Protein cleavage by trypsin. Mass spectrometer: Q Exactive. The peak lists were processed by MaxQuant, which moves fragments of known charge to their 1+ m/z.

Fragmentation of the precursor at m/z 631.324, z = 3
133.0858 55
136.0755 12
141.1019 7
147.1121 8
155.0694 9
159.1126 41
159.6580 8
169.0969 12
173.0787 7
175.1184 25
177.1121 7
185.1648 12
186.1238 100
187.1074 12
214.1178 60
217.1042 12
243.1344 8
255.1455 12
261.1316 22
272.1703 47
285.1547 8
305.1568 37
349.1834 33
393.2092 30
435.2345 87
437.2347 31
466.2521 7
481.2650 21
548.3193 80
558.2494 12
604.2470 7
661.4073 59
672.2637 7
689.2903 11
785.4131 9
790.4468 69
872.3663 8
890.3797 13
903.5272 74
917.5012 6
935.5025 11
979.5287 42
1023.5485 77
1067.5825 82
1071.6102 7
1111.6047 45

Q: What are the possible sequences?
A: NVASGEMNSVLEILYPR
ID confidence: confident

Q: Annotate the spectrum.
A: a2 (186.1238), y3 (435.2345), y4 (548.3193), y7 (903.5272), y6 (790.4468), b2 (214.1178), y5 (661.4073), y2 (272.1703), SV-CO internal (159.1126), y1 (175.1184), b6 (558.2494), imm(Y) (136.0755), SV-H2O internal (169.0969), SV internal (187.1074), y2-NH3 (255.1455), b7 (689.2903), b3 (285.1547), LE internal (243.1344), y9-H2O (1071.6102), b7-NH3 (672.2637)

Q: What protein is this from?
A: Cartilage acidic protein 1 (CRTAC1, Q9NQ79), residues 516 to 532.